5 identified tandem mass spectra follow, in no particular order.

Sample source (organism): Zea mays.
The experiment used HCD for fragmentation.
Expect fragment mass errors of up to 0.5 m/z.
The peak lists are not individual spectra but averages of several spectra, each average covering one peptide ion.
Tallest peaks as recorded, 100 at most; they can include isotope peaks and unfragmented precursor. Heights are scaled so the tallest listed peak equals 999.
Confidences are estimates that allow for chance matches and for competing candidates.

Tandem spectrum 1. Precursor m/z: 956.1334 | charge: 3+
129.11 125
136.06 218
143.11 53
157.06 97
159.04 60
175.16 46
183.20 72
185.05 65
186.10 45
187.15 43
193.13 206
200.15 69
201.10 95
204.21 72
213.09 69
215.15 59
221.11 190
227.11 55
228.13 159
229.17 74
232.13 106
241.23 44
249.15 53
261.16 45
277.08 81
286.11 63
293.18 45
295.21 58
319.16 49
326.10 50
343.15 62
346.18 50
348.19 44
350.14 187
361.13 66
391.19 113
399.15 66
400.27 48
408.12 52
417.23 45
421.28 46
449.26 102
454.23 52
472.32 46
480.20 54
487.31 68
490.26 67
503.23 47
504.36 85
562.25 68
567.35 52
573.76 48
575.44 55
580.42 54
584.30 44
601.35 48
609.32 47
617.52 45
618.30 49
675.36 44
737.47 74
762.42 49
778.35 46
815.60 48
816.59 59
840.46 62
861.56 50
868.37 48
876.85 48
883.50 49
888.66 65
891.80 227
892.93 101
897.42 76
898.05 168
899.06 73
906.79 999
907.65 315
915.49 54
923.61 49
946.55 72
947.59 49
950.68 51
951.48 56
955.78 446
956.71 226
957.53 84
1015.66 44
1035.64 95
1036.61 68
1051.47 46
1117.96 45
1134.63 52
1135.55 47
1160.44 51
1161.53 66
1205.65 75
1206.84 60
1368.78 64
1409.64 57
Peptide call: GYEVLYMVDAIDEYAVGQLKEFEGK
Confidence: 98%
Bond coverage: 12 of 24
Order not fixed by the main ion series: G1-Y2, Y6-E13, G17-L19, F22-E23, G24-K25
Fragment matches: {"129.11": "y1-H2O", "136.06": "Y immonium", "193.13": "a2", "204.21": "y2", "221.11": "b2", "350.14": "b3", "449.26": "b4", "480.20": "y4", "562.25": "b5", "609.32": "y5", "737.47": "y6", "1035.64": "y9", "1036.61": "y9 isotope", "1134.63": "y10", "1135.55": "y10 isotope", "1205.65": "y11", "1206.84": "y11 isotope", "1368.78": "y12"}

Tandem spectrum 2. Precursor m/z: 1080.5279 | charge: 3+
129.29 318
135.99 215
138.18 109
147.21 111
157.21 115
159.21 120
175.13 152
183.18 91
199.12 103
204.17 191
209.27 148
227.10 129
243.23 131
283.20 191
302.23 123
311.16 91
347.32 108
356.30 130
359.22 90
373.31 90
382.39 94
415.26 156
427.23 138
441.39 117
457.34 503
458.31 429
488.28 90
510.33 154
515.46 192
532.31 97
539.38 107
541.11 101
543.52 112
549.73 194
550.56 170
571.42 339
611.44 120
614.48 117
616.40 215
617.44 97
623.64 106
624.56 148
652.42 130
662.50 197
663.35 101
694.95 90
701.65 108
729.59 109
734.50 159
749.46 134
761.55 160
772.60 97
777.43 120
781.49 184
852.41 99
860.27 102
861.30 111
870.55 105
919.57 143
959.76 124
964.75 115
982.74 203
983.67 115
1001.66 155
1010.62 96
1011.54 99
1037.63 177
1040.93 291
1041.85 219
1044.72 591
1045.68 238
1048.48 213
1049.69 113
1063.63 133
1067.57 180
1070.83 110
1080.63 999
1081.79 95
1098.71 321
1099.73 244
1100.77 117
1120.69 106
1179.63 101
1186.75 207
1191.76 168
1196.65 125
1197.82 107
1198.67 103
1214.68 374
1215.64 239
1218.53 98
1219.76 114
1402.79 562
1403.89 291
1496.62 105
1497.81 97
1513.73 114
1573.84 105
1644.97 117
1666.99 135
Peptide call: HAGLC[Carbamidomethyl]LETQGFPNAVNQPNFPSVVFGPGER
Confidence: 99%
Bond coverage: 17 of 29
Order not fixed by the main ion series: H1-A2, G3-C5, P12-V15, N16-Q17, P18-N19, P21-V23, P27-E29
Fragment matches: {"157.21": "y1-H2O", "175.13": "y1", "209.27": "b2", "458.31": "y4", "515.46": "y5", "539.38": "b5", "652.42": "b6", "662.50": "y6", "663.35": "y6 isotope", "761.55": "y7", "781.49": "b7", "919.57": "b17++", "1010.62": "b9", "1044.72": "y10", "1045.68": "y10 isotope", "1067.57": "b10", "1098.71": "b20++", "1179.63": "y22++", "1191.76": "y11", "1196.65": "b11-H2O", "1197.82": "b11-H2O isotope", "1214.68": "b11", "1215.64": "b11 isotope", "1402.79": "y13", "1403.89": "y13 isotope", "1644.97": "y15"}

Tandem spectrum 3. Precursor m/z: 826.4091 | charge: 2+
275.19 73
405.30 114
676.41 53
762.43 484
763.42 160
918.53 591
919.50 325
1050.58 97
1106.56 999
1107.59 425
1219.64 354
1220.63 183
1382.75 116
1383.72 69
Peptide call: GVLYLGMGVSGGEEGAR
Confidence: 90%
Bond coverage: 5 of 16
Order not fixed by the main ion series: G1-L3, G6-M7, G8-V9, S10-R17
Fragment matches: {"405.30": "a4", "762.43": "y8", "763.42": "y8 isotope", "918.53": "y10", "919.50": "y10 isotope", "1106.56": "y12", "1107.59": "y12 isotope", "1219.64": "y13", "1382.75": "y14", "1383.72": "y14 isotope"}

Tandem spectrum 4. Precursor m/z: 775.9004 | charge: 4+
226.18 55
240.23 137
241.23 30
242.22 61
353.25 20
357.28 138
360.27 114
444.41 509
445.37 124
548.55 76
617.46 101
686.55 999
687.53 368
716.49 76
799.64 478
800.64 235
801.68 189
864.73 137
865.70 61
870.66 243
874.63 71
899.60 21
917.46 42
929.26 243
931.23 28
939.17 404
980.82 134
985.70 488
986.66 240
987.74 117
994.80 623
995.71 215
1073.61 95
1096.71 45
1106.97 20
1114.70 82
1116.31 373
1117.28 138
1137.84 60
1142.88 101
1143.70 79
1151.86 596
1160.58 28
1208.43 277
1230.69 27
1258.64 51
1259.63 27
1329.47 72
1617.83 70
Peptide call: KEPYVVELDQREDGSEIQDALLEIVGR
Confidence: 90%
Bond coverage: 9 of 26
Order not fixed by the main ion series: K1-V5, E7-D9, Q10-I17, L22-E23, I24-R27
Fragment matches: {"240.23": "b2-H2O", "444.41": "y4", "445.37": "y4 isotope", "617.46": "b5", "686.55": "y6", "687.53": "y6 isotope", "716.49": "b6", "799.64": "y7", "800.64": "y7 isotope", "864.73": "b15-H2O++", "870.66": "y8", "929.26": "b16-H2O++", "985.70": "y9", "986.66": "y9 isotope", "994.80": "b17++", "1073.61": "b9", "1096.71": "y10-NH3", "1116.31": "b19++", "1142.88": "b20-H2O++", "1151.86": "b20++", "1208.43": "b21++", "1329.47": "b23++"}

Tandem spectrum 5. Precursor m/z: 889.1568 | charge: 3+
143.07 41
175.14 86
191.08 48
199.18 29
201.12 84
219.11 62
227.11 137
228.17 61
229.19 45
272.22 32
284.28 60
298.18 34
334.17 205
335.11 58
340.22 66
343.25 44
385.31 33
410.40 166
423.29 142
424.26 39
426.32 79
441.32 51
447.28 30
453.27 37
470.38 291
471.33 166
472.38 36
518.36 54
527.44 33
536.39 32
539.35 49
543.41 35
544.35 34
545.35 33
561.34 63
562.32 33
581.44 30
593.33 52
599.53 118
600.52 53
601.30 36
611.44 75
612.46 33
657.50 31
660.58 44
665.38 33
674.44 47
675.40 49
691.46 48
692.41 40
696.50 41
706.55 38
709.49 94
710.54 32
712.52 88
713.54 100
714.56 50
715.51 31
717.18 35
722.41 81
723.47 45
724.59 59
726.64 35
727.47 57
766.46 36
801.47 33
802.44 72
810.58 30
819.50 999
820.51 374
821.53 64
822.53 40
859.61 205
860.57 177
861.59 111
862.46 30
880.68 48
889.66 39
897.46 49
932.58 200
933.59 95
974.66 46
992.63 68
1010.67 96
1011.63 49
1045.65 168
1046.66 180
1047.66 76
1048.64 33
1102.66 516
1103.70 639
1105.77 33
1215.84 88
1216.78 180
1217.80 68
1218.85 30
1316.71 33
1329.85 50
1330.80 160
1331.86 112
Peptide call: ISTPEAQLGLPELTLGIIPGFGGTQR
Confidence: 98%
Bond coverage: 14 of 25
Order not fixed by the main ion series: I1-S2, T3-Q7, L8-G9, P11-L13, G22-Q25
Fragment matches: {"175.14": "y1", "201.12": "b2", "284.28": "b3-H2O", "410.40": "y8++", "518.36": "y5", "665.38": "y6", "675.40": "b13++", "709.49": "b7-H2O", "710.54": "b7-H2O isotope", "722.41": "y7", "723.47": "y7 isotope", "727.47": "b7", "801.47": "y8-H2O", "819.50": "y8", "820.51": "y8 isotope", "897.46": "b9", "932.58": "y9", "933.59": "y9 isotope", "1010.67": "b10", "1011.63": "b10 isotope", "1045.65": "y10", "1102.66": "y11", "1215.84": "y12"}